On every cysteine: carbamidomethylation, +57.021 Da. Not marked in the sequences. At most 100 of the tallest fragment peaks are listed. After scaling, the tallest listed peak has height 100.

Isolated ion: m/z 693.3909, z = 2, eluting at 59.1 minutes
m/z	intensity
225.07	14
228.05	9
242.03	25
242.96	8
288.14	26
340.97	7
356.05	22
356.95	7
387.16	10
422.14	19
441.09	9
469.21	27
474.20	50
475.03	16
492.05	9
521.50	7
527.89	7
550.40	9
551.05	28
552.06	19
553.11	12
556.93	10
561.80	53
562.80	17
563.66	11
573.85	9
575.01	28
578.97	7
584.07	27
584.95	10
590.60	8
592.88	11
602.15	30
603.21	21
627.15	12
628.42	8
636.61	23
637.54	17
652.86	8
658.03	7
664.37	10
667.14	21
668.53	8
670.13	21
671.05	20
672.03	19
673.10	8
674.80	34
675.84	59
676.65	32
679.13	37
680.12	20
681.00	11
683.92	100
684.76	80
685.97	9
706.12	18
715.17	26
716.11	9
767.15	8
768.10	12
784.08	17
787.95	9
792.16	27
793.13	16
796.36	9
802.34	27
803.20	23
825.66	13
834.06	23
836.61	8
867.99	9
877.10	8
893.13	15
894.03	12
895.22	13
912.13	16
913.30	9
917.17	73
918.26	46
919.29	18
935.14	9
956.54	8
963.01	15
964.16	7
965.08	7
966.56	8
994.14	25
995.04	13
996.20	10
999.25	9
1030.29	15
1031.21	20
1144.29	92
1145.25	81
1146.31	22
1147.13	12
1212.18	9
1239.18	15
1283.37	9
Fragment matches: 288.14 y_2; 387.16 y_3; 474.20 y_4; 602.15 y_5; 715.17 y_6; 802.34 y_7; 917.17 y_8; 1030.29 y_9; 1144.29 y_10; 242.03 b_2; 356.05 b_3; 469.21 b_4; 584.07 b_5; 912.13 b_8; 999.25 b_9; 225.07 b_2-NH3; 767.15 b_7-NH3; 895.22 b_8-NH3; 441.09 a_4; 683.92 parent-H2O++; 356.95 b_3 iso1; 475.03 y_4 iso1; 584.95 b_5 iso1; 716.11 y_6 iso1; 913.30 b_8 iso1; 918.26 y_8 iso1; 1145.25 y_10 iso1
Sequences that fit:
1. IQNLDSLQSVLR: 99%
Modifications: none | Elemental formula: C59H104N18O20 | Theoretical neutral mass: 1384.7674 Da | Precursor mass error: -0.1 ppm | Bond coverage: 9 of 11 | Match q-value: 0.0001 | Measured neutral mass: 1384.767 Da | Order taken from the database: I1-Q2, L11-R12

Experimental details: Proteins were cut into peptides with trypsin. The technique used to fragment the peptides was CID. Fragment m/z values are accurate only to about 0.5.